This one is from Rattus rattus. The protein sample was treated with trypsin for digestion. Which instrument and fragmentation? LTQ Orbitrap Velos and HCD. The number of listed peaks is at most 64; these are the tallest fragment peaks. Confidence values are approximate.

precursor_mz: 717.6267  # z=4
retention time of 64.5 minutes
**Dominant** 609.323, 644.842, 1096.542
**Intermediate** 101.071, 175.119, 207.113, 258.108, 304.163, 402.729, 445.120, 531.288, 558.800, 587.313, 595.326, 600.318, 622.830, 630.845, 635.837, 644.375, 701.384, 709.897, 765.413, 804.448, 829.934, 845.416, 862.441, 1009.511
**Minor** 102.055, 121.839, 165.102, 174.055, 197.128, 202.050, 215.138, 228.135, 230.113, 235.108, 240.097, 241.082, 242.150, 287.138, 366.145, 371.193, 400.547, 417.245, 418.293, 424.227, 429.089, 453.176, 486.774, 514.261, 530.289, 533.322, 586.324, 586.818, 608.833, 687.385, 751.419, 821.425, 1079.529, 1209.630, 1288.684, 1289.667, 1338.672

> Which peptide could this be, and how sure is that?
  [iTRAQ8plex]-LDRDPASGTALQEISFW[Dioxidation]LNLER (prob. 90%)

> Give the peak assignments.
y1+ (175.119); y2+ (304.163); y3+ (417.245); y4+ (531.288); y5+ (644.375); y6+ (862.441); y7+ (1009.511); y8+ (1096.542); y9+ (1209.630); y10+ (1338.672); b1+ (418.293); b2+ (533.322); b4+ (804.448); b4++ (402.729); b6++ (486.774); b7++ (530.289); b8++ (558.800); b9++ (609.323); b10+ (1288.684); b10++ (644.842); b11++ (701.384); b12++ (765.413); b13++ (829.934); y2-NH3+ (287.138); y4-NH3+ (514.261); y6-NH3+ (845.416); b9-H2O++ (600.318); b10-H2O++ (635.837); b13-NH3++ (821.425); int(SF-CO) (207.113); int(LN) (228.135); int(GTA) (230.113); int(SF) (235.108); int(QE-H2O) (240.097); int(LQ) (242.150); int(QE) (258.108); int(FW[Dioxidation]) (366.145); int(LQE) (371.193); int(SFW[Dioxidation]) (453.176); imm. Q (101.071); imm. E (102.055); b10+ M+1 (1289.667)